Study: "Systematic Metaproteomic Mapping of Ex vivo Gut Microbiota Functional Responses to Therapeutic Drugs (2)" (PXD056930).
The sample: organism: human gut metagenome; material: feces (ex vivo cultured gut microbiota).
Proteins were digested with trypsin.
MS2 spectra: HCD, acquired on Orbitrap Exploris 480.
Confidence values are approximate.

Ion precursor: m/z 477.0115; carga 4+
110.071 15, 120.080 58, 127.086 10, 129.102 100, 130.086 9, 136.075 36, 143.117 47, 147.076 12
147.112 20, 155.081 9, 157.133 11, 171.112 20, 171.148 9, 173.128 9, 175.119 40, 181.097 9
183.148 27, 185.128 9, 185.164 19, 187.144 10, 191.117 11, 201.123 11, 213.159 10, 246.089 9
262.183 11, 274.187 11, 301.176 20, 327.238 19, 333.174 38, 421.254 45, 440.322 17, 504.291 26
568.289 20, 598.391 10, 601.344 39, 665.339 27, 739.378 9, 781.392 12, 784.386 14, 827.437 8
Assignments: 120.080 -> imm. F, 421.254 -> y3, 175.119 -> y1, 601.344 -> y5-CH4SO, 333.174 -> y5 2+, 665.339 -> y5, 504.291 -> b10-H2O 2+, 301.176 -> y5-CH4SO 2+, 568.289 -> y4, 327.238 -> b3, 440.322 -> b4, 781.392 -> y14-NH3 2+, 274.187 -> y2, 262.183 -> b5-H2O 2+, 598.391 -> b6
Best hit: KVVLTGPSKDNTPM(ox)FVR [firm]
Modifications: oxidation on M14; Chemical formula: C84H141N23O25S; Calculated monoisotopic mass: 1904.0190 Da; Mass error: -1.1 ppm; Explained intensity: 46%; Backbone bonds with an ion: 8 of 16; Measured neutral mass: 1904.017 Da; Order not fixed by the main ion series: K1-V3, T5-G6, P7-T12